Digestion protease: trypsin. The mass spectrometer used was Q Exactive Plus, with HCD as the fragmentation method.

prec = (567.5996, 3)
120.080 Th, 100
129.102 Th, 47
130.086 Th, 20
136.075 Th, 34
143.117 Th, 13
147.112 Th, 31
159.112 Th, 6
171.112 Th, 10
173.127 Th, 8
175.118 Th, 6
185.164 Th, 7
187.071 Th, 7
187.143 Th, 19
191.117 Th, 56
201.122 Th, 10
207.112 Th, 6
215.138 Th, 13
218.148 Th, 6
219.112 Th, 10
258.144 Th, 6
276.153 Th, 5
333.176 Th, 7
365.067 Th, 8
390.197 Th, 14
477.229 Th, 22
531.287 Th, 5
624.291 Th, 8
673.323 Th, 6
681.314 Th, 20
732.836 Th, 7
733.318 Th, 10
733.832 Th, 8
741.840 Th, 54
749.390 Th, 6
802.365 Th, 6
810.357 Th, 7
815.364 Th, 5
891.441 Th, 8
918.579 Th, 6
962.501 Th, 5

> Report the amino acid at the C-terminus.
It is lysine (K).

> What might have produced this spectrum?
AFSERSVNEGFSGGEK, probability 99%

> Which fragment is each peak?
147.11 is y(1) | 276.15 is y(2) | 333.18 is y(3) | 390.20 is y(4) | 477.23 is y(5) | 624.29 is y(6) | 681.31 is y(7) | 810.36 is y(8) | 741.84 is y(14)++ | 815.36 is y(15)++ | 219.11 is b(2) | 891.44 is b(8) | 129.10 is y(1)-H2O | 130.09 is y(1)-NH3 | 258.14 is y(2)-H2O | 732.84 is y(14)-H2O++ | 733.32 is y(14)-NH3++ | 191.12 is a(2) | 187.07 is internal EG | 120.08 is imm. F

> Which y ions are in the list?
y1, y2, y3, y4, y5, y6, y7, y8, y14 and y15.

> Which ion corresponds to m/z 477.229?
m/z 477.229 is identified as y(5), representing the last 5 residues (SGGEK), charge 1+.

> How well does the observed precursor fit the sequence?
From the calculated m/z, 567.6007, an error of -1.9 ppm follows.

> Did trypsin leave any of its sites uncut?
Uncut after R5; total 1.